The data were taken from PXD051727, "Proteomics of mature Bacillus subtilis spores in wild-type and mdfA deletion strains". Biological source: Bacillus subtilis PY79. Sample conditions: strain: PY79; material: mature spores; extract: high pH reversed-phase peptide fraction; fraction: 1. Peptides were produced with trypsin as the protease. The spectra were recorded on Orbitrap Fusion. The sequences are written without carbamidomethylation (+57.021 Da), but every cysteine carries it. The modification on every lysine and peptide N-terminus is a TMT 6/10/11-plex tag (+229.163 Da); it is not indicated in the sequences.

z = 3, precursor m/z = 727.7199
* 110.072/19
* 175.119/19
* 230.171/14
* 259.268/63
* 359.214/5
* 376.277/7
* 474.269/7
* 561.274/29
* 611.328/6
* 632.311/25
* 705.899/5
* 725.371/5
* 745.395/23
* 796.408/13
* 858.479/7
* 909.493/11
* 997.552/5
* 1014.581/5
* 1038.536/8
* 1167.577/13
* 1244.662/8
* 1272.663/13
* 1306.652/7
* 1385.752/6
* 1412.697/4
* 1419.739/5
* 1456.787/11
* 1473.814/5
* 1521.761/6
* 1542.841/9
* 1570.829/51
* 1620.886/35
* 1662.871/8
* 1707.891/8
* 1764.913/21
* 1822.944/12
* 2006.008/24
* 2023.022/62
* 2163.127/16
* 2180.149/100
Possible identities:
- ESDAILREEIANHGLER	99%
Formula: C89[13C]4H154N27[15N]O32 | Share of listed intensity explained: 56% | Cleavages seen: 14 of 16 | Protein: GMP synthase [glutamine-hydrolyzing] (guaA, P29727) | Position in protein: 414-430 | Measured neutral mass: 2180.138 Da
Annotation:
imm(H): 110.072
y1: 175.119
tag ion: 230.171
b1: 359.214
y4: 474.269
b3: 561.274
y5: 611.328
b4: 632.311
y6: 725.371
b5: 745.395
y7: 796.408
b6: 858.479
y8: 909.493
b7-NH3: 997.552
b7: 1014.581
y9: 1038.536
y10: 1167.577
b9: 1272.663
y11-NH3: 1306.652
b10: 1385.752
y12-NH3: 1419.739
b11: 1456.787
a12: 1542.841
b12: 1570.829
y14: 1620.886
b13: 1707.891
b14: 1764.913
y16: 1822.944